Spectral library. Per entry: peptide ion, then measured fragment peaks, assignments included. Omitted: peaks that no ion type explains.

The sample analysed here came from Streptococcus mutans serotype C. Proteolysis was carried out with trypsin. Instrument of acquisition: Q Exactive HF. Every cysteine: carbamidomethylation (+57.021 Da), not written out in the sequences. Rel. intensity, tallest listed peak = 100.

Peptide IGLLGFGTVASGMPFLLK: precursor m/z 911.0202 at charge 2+
129.102 = 11% "y1-H2O+"
130.087 = 5% "y1-NH3+"
143.118 = 10% "a2+"
147.112 = 13% "y1+"
171.112 = 31% "b2+"
199.180 = 9% "internal-LL-CO"
205.098 = 5% "internal-GF"
217.133 = 9% "internal-PF-CO"
227.176 = 7% "internal-LL"
245.129 = 17% "internal-PF"
260.196 = 14% "y2+"
284.196 = 77% "b3+"
318.182 = 6% "internal-LGF"
341.217 = 26% "internal-GLLG"
358.212 = 31% "internal-PFL"
373.278 = 13% "y3+"
375.201 = 19% "internal-LGFG"
426.308 = 12% "a5+"
454.304 = 5% "b5+"
617.401 = 100% "y5+"
741.425 = 8% "b8-H2O+"
748.448 = 9% "y6+"
805.467 = 19% "y7+"
892.496 = 36% "y8+"
963.532 = 58% "y9+"
1062.601 = 24% "y10+"
1163.645 = 14% "y11+"
1202.648 = 7% "y12-H2O+"
1220.670 = 52% "y12+"
1367.733 = 18% "y13+"
1424.759 = 45% "y14+"
1537.832 = 6% "y15+"
Reliability: almost certain, 99%

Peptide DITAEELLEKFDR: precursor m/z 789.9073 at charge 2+
120.081 = 92% "imm. F"
145.097 = 18% "internal-TA-CO"
173.093 = 13% "internal-TA"
175.119 = 46% "y1+"
201.123 = 100% "a2+"
229.119 = 47% "b2+"
240.136 = 13% "internal-EK-H2O"
258.145 = 11% "internal-EK"
312.154 = 16% "b3-H2O+"
330.167 = 16% "b3+"
565.306 = 18% "y4+"
641.268 = 13% "b6-H2O+"
675.848 = 22% "y11++"
694.345 = 41% "y5+"
807.435 = 50% "y6+"
920.520 = 32% "y7+"
1049.564 = 67% "y8+"
1178.599 = 50% "y9+"
1249.622 = 45% "y10+"
1350.672 = 39% "y11+"
Reliability: almost certain, 99%

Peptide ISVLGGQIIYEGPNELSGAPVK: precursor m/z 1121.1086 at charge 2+
169.134 = 7% "internal-PV-CO"
186.087 = 5% "internal-GQ"
197.129 = 8% "internal-PV"
201.123 = 6% "b2+"
243.109 = 28% "internal-GGQ"
282.181 = 52% "b3-H2O+"
299.169 = 5% "internal-GQI"
300.191 = 28% "b3+"
341.146 = 7% "internal-PNE"
343.234 = 46% "y3+"
356.191 = 43% "internal-LGGQ"
385.279 = 6% "a4+"
398.164 = 7% "internal-EGPN"
413.271 = 7% "b4+"
414.269 = 7% "y4+"
471.291 = 22% "y5+"
558.320 = 40% "y6+"
637.368 = 35% "b7-H2O+"
655.375 = 25% "b7+"
671.405 = 19% "y7+"
750.446 = 21% "b8-H2O+"
768.461 = 20% "b8+"
1011.541 = 31% "y10+"
1068.569 = 87% "y11+"
1179.598 = 6% "y12-H2O+"
1197.603 = 46% "y12+"
1360.678 = 100% "y13+"
1473.766 = 76% "y14+"
1586.840 = 31% "y15+"
1771.895 = 9% "y17+"
Reliability: almost certain, 99%

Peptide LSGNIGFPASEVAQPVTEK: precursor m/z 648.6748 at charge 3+
141.102 = 10% "internal-PA-CO"
147.113 = 11% "y1+"
169.096 = 15% "internal-PA"
169.134 = 9% "internal-PV-CO"
171.112 = 6% "internal-IG"
173.128 = 17% "a2+"
197.129 = 11% "internal-PV"
200.104 = 10% "internal-AQ"
201.123 = 18% "b2+"
217.082 = 9% "internal-SE"
238.120 = 10% "internal-PAS-H2O"
256.130 = 8% "internal-PAS"
258.146 = 10% "b3+"
259.103 = 5% "internal-SGN"
276.157 = 7% "y2+"
280.166 = 4% "internal-PVT-H2O"
298.177 = 11% "internal-PVT"
372.188 = 11% "b4+"
377.202 = 32% "y3+"
385.174 = 10% "internal-PASE"
427.219 = 4% "internal-PVTE"
485.270 = 8% "b5+"
555.307 = 10% "y5-H2O+"
573.324 = 100% "y5+"
672.332 = 30% "b7-NH3+"
683.360 = 15% "y6-H2O+"
684.356 = 27% "y6-NH3+"
689.358 = 20% "b7+"
701.386 = 13% "y6+"
772.418 = 48% "y7+"
871.490 = 22% "y8+"
1000.533 = 8% "y9+"
1073.528 = 9% "b11+"
1087.560 = 13% "y10+"
1255.656 = 8% "y12+"
Reliability: almost certain, 99%